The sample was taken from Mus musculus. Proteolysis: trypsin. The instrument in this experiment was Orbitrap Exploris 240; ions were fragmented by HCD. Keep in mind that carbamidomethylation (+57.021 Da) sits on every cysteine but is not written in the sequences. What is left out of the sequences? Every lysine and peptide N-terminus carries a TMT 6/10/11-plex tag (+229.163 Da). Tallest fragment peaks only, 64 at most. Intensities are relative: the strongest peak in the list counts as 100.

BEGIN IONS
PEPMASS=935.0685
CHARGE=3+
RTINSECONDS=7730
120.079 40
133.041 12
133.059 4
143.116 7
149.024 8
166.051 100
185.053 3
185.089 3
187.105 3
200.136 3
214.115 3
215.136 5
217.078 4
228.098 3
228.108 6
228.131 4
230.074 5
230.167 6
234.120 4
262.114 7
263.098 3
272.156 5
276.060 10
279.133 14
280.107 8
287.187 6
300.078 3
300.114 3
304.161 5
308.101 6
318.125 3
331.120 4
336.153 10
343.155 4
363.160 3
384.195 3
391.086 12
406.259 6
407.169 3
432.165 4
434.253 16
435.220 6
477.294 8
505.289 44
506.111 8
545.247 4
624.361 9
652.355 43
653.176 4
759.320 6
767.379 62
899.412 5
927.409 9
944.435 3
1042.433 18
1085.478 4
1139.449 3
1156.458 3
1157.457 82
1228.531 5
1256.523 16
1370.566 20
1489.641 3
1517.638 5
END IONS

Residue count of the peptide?
Number of residues: 22.

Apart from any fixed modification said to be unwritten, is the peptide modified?
Yes. To report: oxidation on M22.

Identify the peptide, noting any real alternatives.
GFAFDCDDVNFTTDNLCFVGLM[+15.9949], 0.99

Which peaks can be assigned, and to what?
{"120.079": "Imm-F", "133.041": "Imm-C(cam)", "166.051": "y1", "200.136": "internal-NL-28", "214.115": "internal-VN", "215.136": "y2-64", "217.078": "internal-TD", "228.131": "internal-NL", "230.074": "internal-DN", "230.167": "cleaved tag", "234.120": "internal-NF-28", "262.114": "internal-NF", "263.098": "internal-FD", "272.156": "y3-64", "276.060": "internal-DC", "279.133": "y2", "280.107": "internal-CF-28", "287.187": "b1", "300.114": "internal-TTD-18", "304.161": "internal-FVG", "308.101": "internal-CF", "318.125": "internal-TTD", "331.120": "internal-TDN", "336.153": "y3", "343.155": "internal-DNL", "363.160": "internal-NFT", "391.086": "internal-DCD", "406.259": "a2", "407.169": "internal-CFV", "432.165": "internal-TTDN", "434.253": "b2", "435.220": "y4", "477.294": "a3", "505.289": "b3", "506.111": "internal-DCDD", "624.361": "a4", "652.355": "b4", "767.379": "b5", "899.412": "a6", "927.409": "b6", "1042.433": "b7", "1139.449": "b8-18", "1157.457": "b8", "1228.531": "a9", "1256.523": "b9", "1370.566": "b10", "1489.641": "a11", "1517.638": "b11"}

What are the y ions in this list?
y1, y2, y3 and y4.

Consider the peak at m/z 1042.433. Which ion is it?
That's b7 at m/z 1042.433, in other words the first 7 residues (GFAFDCD), charge 1+.